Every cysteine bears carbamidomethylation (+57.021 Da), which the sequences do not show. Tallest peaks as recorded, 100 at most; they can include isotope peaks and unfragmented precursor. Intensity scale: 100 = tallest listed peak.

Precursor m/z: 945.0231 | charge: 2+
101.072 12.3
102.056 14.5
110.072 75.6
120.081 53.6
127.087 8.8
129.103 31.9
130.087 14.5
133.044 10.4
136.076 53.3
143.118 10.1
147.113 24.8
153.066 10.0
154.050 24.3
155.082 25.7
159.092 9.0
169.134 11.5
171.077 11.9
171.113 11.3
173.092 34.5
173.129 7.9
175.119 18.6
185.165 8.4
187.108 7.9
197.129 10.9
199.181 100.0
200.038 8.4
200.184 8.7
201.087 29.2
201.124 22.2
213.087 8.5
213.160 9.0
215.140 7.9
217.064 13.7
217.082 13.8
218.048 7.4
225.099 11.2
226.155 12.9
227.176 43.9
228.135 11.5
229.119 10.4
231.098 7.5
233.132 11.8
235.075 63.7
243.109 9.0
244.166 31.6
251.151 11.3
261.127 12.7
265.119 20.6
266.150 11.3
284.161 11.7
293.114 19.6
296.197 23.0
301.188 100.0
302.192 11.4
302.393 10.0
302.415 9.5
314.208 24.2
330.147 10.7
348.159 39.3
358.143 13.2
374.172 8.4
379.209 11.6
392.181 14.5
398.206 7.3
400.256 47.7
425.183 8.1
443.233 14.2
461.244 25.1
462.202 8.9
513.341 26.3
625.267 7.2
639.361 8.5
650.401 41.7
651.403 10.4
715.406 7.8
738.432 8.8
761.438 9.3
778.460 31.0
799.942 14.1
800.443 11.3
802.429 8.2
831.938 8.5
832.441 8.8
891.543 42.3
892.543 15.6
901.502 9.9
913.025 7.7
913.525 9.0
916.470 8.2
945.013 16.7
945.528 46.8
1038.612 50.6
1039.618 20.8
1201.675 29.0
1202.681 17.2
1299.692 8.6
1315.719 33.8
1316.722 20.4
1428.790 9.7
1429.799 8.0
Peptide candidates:
- IISM[+15.9949]LNYFLQHLVGPK, 0.99
PTMs: oxidation on M4
Calculated monoisotopic mass: 1888.0281 Da
Precursor mass error: +1.9 ppm
Backbone bonds with an ion: 14 of 15
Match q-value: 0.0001
From protein: Ubiquitin conjugation factor E4 A (UBE4A, Q14139)
Protein's organism: Homo sapiens
Order not fixed by the main ion series: none
Peak assignments: 101.072 (immonium Q); 110.072 (immonium H); 120.081 (immonium F); 127.087 (GP-CO internal); 129.103 (y1-H2O); 130.087 (y1-NH3); 136.076 (immonium Y); 147.113 (y1); 155.082 (GP internal); 173.129 (IS-CO internal); 185.165 (LV-CO internal); 199.181 (a2); 200.184 (a2 isotope); 201.124 (IS internal); 213.160 (LV internal); 217.064 (SM[+15.9949]-H2O internal); 226.155 (y2-H2O); 227.176 (b2); 228.135 (LN internal); 233.132 (M[+15.9949]L-CO internal); 235.075 (SM[+15.9949] internal); 244.166 (y2); 251.151 (HL internal); 261.127 (M[+15.9949]L internal); 284.161 (y3-NH3); 296.197 (b3-H2O); 301.188 (y3); 302.192 (y3 isotope); 314.208 (b3); 330.147 (ISM[+15.9949]-H2O internal); 348.159 (ISM[+15.9949] internal); 379.209 (LQH internal); 400.256 (y4); 425.183 (NYF internal); 443.233 (b4-H2O); 461.244 (b4); 462.202 (SM[+15.9949]LN internal); 513.341 (y5); 650.401 (y6); 651.403 (y6 isotope); 761.438 (y7-NH3); 778.460 (y7); 799.942 (y14-CH4SO++); 800.443 (y14-CH4SO++ isotope); 831.938 (y14++); 832.441 (y14++ isotope); 891.543 (y8); 892.543 (y8 isotope); 913.025 (prec-CH4SO++); 913.525 (prec-CH4SO++ isotope); 1038.612 (y9); 1039.618 (y9 isotope); 1201.675 (y10); 1202.681 (y10 isotope); 1315.719 (y11); 1316.722 (y11 isotope); 1428.790 (y12); 1429.799 (y12 isotope)

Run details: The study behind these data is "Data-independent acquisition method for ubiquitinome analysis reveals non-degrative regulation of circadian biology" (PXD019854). Sample origin: Homo sapiens. The sample: strain: U2OS; material: cells; treatment: MG132 (proteasome inhibitor); dose: 10 µM; time: 4 h; medium: DMEM with 10% fetal bovine serum; extract: diGly (K-ε-GG) antibody enrichment; fraction: pool P1. Digestion of the proteins employed trypsin. Acquired on Q Exactive with HCD.